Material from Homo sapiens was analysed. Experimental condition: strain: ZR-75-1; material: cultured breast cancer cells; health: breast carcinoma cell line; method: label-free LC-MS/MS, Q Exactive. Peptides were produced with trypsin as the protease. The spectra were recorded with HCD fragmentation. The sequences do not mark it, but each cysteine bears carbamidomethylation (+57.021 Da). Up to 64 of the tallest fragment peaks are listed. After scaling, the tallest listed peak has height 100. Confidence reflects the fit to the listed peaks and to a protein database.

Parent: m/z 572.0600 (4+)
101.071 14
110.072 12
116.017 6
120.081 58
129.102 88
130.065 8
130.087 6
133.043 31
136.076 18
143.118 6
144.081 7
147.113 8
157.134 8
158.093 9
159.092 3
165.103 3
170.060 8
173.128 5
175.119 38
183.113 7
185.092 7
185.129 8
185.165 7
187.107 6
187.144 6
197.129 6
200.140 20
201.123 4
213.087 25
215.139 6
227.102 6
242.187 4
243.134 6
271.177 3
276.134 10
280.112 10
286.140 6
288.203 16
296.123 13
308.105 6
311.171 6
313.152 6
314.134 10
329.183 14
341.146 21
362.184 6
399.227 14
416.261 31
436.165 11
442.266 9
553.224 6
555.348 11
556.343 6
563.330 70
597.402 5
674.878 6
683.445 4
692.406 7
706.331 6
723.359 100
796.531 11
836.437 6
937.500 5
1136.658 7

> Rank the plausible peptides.
AKEIIKIPDQPDTLCFQIR
Assignment confidence: highly likely

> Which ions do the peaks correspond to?
101.071 immonium Q
120.081 immonium F
133.043 immonium C(cam)
158.093 y1-NH3
175.119 y1
183.113 b2-NH3
185.092 int. PD-CO
187.144 int. TL-CO
197.129 int. TL-H2O
200.140 b2
213.087 int. PD
215.139 int. TL
242.187 int. IK
243.134 int. EI
271.177 y2-NH3
276.134 int. FQ
280.112 int. CF-CO
288.203 y2
296.123 int. PDT-H2O
308.105 int. CF
311.171 b3-H2O
314.134 int. PDT
329.183 b3
341.146 int. PDQ
362.184 y5²⁺
416.261 y3
436.165 int. CFQ
442.266 b4
553.224 int. PDQPD
555.348 b5
563.330 y4
674.878 b12²⁺
683.445 b6
706.331 y5-NH3
723.359 y5
796.531 b7
836.437 y6
937.500 y7
1136.658 b10

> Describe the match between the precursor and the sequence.
Error in ppm: -6.1 (calculated m/z 572.0635).

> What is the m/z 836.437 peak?
The signal at m/z 836.437 corresponds to y6, namely the last 6 residues (LCFQIR), charge 1+.